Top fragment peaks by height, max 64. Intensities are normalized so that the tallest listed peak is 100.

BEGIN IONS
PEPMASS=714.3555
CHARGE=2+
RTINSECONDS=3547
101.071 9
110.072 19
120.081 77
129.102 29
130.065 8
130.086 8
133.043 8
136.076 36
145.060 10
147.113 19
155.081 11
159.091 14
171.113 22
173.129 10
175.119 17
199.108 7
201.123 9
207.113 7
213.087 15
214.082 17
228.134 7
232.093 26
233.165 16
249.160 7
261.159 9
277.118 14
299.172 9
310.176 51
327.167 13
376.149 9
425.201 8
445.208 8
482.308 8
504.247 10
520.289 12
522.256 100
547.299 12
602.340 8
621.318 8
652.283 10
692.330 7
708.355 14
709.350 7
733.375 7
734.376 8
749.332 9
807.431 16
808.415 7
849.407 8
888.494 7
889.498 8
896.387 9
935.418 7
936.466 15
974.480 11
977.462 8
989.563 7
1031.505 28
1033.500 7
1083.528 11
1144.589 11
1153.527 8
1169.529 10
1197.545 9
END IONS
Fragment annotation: 147.113 (y1 +K); 310.176 (y2 +Y); 425.201 (y3 +D); 522.256 (y4 +P); 621.318 (y5 +V); 708.355 (y6 +S); 807.431 (y7 +V); 936.466 (y8 +E); 1083.528 (y9 +F); 145.060 (b2 +SG); 232.093 (b3 +S); 129.102 (y1-H2O); 130.086 (y1-NH3); 504.247 (y4-H2O); 214.082 (b3-H2O); 327.167 (b4-H2O); 173.129 (internal-SL-CO); 201.123 (internal-SL); 213.087 (internal-PD); 233.165 (internal-LF-CO); 261.159 (internal-LF); 277.118 (internal-FE); 376.149 (internal-PDY); 120.081 (F immonium); 136.076 (Y immonium)
Plausible peptides:
- SGSLFEVSVPDYK | 0.99
Modifications: none
Formula: C65H98N14O22
Mass error: -1.1 ppm
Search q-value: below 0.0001
Precursor neutral mass: 1426.696 Da
Residues whose order the peaks leave open: S1-G2

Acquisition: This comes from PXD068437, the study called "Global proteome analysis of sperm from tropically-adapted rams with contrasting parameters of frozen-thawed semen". The analysed material came from Ovis aries. Experimental condition: strain: hair sheep. Digestion protease: trypsin. The spectra were recorded on Q Exactive Plus.